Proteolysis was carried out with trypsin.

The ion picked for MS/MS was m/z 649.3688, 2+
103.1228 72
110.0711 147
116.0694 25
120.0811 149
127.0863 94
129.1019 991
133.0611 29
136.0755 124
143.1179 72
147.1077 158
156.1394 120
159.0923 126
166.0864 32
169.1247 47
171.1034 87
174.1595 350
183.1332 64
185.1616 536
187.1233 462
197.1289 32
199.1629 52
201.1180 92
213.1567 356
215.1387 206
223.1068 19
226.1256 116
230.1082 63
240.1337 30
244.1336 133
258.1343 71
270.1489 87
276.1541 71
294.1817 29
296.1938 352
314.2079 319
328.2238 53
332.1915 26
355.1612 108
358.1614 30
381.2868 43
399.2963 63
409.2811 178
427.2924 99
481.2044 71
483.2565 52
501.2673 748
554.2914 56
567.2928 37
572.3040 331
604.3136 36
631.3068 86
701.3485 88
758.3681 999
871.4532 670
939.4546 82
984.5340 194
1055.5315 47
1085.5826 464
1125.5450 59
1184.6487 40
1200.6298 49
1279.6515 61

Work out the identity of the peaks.
276.1541 y2 +EK
501.2673 y4 +PQ
572.3040 y5 +A
701.3485 y6 +E
758.3681 y7 +G
871.4532 y8 +I
984.5340 y9 +L
1085.5826 y10 +T
1184.6487 y11 +V
213.1567 b2 +IV
314.2079 b3 +T
427.2924 b4 +L
129.1019 y1-H2O
483.2565 y4-H2O
554.2914 y5-H2O
296.1938 b3-H2O
409.2811 b4-H2O
185.1616 a2
399.2963 a4
197.1289 int(TL-H2O)
215.1387 int(TL)
328.2238 int(TLI)
355.1612 int(PQE)

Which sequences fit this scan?
- IVTLIGEAPQEK (confident, 99%)

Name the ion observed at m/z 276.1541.
The m/z 276.1541 peak is y2, meaning the last 2 residues (EK), charge 1+.

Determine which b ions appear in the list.
b2, b3 and b4.

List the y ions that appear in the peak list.
y2, y4, y5, y6, y7, y8, y9, y10 and y11.

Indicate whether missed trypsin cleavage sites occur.
Missed cleavages: none.